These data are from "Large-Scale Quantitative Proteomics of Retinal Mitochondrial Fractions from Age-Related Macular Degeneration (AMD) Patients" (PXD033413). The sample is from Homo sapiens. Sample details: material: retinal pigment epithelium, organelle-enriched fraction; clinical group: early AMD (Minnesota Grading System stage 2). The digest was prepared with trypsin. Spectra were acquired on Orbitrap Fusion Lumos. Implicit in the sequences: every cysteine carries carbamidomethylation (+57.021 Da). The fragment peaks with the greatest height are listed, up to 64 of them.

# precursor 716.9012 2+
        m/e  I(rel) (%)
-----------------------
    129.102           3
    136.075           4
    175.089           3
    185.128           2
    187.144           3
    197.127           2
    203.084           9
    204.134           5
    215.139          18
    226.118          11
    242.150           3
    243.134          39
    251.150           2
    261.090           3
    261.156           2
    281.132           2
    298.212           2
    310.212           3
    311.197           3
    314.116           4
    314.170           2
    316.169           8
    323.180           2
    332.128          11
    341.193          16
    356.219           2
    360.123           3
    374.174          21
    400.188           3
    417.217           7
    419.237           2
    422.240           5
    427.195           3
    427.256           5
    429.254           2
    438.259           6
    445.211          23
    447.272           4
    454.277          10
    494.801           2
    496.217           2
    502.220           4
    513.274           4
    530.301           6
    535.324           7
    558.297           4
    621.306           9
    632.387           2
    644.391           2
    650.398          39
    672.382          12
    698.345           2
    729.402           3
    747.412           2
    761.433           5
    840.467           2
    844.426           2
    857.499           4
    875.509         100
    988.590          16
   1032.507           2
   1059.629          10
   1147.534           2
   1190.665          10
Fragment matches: 204.134 y2, 341.193 y3, 454.277 y4, 650.398 y6, 875.509 y8, 438.259 y8++, 988.590 y9, 494.801 y9++, 1059.629 y10, 1190.665 y11, 243.134 b2, 374.174 b3, 445.211 b4, 558.297 b5, 129.102 y1-H2O, 323.180 y3-H2O, 761.433 y7-NH3, 215.139 a2, 417.217 a4, 530.301 a5, 175.089 MA-CO internal, 185.128 AL internal, 197.127 PV internal, 203.084 MA internal, 226.118 PQ internal, 251.150 LH internal, 261.090 EM internal, 310.212 PVL internal, 314.116 EMA-H2O internal, 316.169 MAL internal, 332.128 EMA internal, 422.240 PQPV internal, 447.272 PVLH internal, 535.324 PQPVL internal, 672.382 PQPVLH internal
Possible identities:
1. LEMALPQPVLHGK 0.99
Modified residues: none | Elemental formula: C65H109N17O17S | Error: -2.1 ppm | Protein: Cyclic nucleotide-gated channel beta-1 (CNGB1, Q14028) | Protein positions: 263-275 | Observed mass: 1431.788 Da | Order not shown by the fragments: L1-E2, P6-Q7, P8-V9, G12-K13